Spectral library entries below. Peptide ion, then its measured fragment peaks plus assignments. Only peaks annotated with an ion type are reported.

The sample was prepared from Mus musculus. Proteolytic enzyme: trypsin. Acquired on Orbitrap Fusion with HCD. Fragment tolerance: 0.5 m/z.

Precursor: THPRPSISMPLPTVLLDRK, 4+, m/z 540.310
211.18 21 a2
239.15 79 b2
303.27 18 y2
322.88 16 y5²⁺
368.94 5 b10³⁺
372.34 9 y6²⁺
438.92 32 b8²⁺ or b12³⁺
471.36 69 y8²⁺
495.36 20 b9-H2O²⁺ or y13³⁺
504.47 100 b9²⁺
531.36 49 y4
552.97 38 b10²⁺
609.52 77 b11²⁺
640.63 38 y17³⁺
644.42 57 y5
699.56 26 b13-H2O²⁺
708.55 17 b13²⁺
743.48 26 y6
744.51 14 y6 13C
844.51 22 y7
845.55 11 y7 13C
876.49 7 b8
923.59 10 y8-H2O
941.55 55 y8
942.51 33 y8 13C
1007.50 26 b9
1008.47 13 b9 13C
1054.65 2 y9
1151.69 3 y10
1152.71 3 y10 13C
1217.65 7 b11
1218.62 5 b11 13C
Reliability: very high

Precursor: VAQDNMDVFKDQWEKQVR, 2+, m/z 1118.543
175.09 30 y1
299.19 10 b3
402.28 13 y3
530.26 20 y4
659.25 11 b6
774.32 17 b7
912.16 53 y14²⁺
969.74 22 y15²⁺
973.74 42 y7
974.69 25 y7 13C
1024.64 37 y16-H2O²⁺
1088.61 35 y8
1089.76 25 y8 13C
1109.82 100 precursor-H2O²⁺
1263.64 43 b11
1363.74 23 y10
1462.90 15 y11
1463.89 10 y11 13C
1577.71 26 b13
Reliability: very high

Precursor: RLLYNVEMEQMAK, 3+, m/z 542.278
129.20 9 a1 or y1-H2O
136.19 23 imm. Y
147.20 10 y1
201.18 9 y2-NH3
218.23 10 y2
330.97 10 b5²⁺
349.27 12 y3
383.35 37 b3
460.25 8 y4-NH3
477.30 13 y4
546.38 34 b4
547.35 11 b4 13C
606.33 24 y5
607.34 8 y5 13C
660.42 100 b5
661.38 41 b5 13C
737.30 58 y6
738.28 22 y6 13C
759.46 30 b6
848.36 14 y7-H2O
866.35 47 y7
867.33 21 y7 13C
888.44 16 b7
965.42 7 y8
1019.50 2 b8
1079.47 2 y9
1276.70 1 b10
Reliability: very high